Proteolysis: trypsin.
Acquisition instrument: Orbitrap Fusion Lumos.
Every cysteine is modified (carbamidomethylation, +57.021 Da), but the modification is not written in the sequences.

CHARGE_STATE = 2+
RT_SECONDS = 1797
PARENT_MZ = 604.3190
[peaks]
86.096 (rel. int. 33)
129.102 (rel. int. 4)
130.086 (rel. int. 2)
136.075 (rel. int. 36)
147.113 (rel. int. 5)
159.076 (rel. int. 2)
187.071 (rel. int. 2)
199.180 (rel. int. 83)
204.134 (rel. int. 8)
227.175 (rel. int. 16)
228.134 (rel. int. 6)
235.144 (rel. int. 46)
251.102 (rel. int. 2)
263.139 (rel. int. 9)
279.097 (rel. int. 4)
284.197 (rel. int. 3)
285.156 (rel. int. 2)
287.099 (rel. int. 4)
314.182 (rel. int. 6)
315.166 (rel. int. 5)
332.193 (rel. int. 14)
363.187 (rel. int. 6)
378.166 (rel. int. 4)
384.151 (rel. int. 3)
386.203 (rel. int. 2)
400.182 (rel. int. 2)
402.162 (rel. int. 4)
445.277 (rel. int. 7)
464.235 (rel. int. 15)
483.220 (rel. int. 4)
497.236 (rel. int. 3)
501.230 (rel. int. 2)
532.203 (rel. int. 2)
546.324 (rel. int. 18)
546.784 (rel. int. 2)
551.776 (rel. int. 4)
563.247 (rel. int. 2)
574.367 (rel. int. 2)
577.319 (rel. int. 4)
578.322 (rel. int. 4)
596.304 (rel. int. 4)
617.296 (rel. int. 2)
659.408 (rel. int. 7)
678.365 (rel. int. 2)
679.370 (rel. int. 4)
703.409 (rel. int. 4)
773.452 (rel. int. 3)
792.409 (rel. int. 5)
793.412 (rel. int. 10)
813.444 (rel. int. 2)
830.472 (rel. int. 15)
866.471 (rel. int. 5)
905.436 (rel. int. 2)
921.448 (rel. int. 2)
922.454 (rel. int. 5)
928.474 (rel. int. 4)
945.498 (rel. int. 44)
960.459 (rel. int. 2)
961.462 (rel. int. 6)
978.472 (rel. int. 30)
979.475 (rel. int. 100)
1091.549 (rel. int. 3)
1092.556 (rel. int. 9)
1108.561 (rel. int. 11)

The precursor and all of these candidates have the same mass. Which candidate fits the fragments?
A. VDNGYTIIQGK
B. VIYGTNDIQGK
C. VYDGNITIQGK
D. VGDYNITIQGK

Candidate C: VYDGNITIQGK.

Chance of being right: 99%
Peaks accounted for:
  147.11 y1
  204.13 y2
  332.19 y3
  445.28 y4
  546.32 y5
  659.41 y6
  773.45 y7
  830.47 y8
  945.50 y9
  1108.56 y10
  263.14 b2
  378.17 b3
  129.10 y1-H2O
  130.09 y1-NH3
  314.18 y3-H2O
  315.17 y3-NH3
  813.44 y8-NH3
  928.47 y9-NH3
  532.20 b5-NH3
  235.14 a2
  228.13 int. NI
  251.10 int. YD-CO
  279.10 int. YD
  285.16 int. GNI
  287.10 int. DGN
  386.20 int. GNIT
  400.18 int. DGNI
  86.10 imm L/I
  136.08 imm Y
Looks chimeric with: LIGENTITSEK/2 at m/z 602.82, with b2 227.18, b3 284.20, y3 363.19, y4 464.24, y5 577.32, y6 678.37, y7 792.41, y8 921.45, y9 978.47